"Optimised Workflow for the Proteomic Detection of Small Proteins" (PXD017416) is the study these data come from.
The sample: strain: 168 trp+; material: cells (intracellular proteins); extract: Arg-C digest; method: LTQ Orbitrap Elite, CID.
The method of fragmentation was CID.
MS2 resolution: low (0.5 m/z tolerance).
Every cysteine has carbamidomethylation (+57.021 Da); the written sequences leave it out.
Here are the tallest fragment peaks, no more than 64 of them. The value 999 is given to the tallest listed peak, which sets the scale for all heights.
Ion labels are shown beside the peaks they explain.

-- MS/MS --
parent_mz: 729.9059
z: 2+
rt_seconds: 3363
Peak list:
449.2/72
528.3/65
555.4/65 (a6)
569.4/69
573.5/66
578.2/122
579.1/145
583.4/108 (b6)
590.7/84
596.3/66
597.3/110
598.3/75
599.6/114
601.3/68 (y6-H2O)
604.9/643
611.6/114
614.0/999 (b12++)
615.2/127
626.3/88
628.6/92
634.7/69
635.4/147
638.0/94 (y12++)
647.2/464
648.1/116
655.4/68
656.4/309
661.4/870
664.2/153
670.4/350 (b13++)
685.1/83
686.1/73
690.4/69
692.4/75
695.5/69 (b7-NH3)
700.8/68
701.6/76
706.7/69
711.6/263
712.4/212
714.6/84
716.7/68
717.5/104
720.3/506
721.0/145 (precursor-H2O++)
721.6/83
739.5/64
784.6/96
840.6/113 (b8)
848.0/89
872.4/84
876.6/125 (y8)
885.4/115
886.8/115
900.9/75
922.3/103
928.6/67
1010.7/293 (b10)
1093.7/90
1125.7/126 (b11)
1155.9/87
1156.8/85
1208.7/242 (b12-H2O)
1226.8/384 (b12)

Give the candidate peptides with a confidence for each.
- ALLDGIEKGIDTIT [0.99]

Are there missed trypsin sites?
1 missed, following K8.